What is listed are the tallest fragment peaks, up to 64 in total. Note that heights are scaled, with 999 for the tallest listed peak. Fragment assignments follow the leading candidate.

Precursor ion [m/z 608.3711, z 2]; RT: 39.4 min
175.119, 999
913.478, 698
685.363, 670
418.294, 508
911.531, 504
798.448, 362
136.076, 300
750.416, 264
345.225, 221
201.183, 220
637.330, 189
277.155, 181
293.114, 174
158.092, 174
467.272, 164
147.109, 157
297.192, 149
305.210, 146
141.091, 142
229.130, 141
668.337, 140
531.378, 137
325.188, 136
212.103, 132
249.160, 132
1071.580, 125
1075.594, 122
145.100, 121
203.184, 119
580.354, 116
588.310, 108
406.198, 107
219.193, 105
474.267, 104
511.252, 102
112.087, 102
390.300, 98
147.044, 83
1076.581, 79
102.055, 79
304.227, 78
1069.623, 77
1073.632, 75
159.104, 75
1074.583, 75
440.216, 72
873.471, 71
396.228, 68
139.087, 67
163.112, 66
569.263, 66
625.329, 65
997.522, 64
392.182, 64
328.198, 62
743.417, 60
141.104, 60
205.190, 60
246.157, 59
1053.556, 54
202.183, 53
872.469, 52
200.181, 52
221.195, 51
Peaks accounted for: 175.119 -> y1 +R, 474.267 -> y4 +IAD, 588.310 -> y6 +GG, 685.363 -> y7 +P, 798.448 -> y8 +I, 418.294 -> b1 +(itraq8)-I, 531.378 -> b2 +I, 158.092 -> y1-NH3, 668.337 -> y7-NH3, 390.300 -> a1, 212.103 -> int(PGG), 325.188 -> int(IPGG), 511.252 -> int(PGGIAD), 112.087 -> imm. R-NH3, 305.210 -> whole tag
Likeliest peptide: (itraq8)-IIPGGIADR (more likely than not) / (itraq8)-IIPGGVAER (less likely)
Observed mass: 1214.728 Da
Probable co-eluting peptide: (itraq8)-YLYEVAR (2+, m/z 609.34): 246.157 -> y2, 345.225 -> y3, 637.330 -> y5, 750.416 -> y6, 873.471 -> b4

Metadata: The sample derives from Capra hircus. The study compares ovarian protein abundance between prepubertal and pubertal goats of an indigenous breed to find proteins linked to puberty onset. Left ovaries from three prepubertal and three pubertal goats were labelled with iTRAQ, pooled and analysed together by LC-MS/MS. Recorded for this sample: strain: Anhui white goat; material: ovary; itraq mix: prepubertal and pubertal ovaries. The proteins had been digested by trypsin. The measurements were made on Q Exactive HF.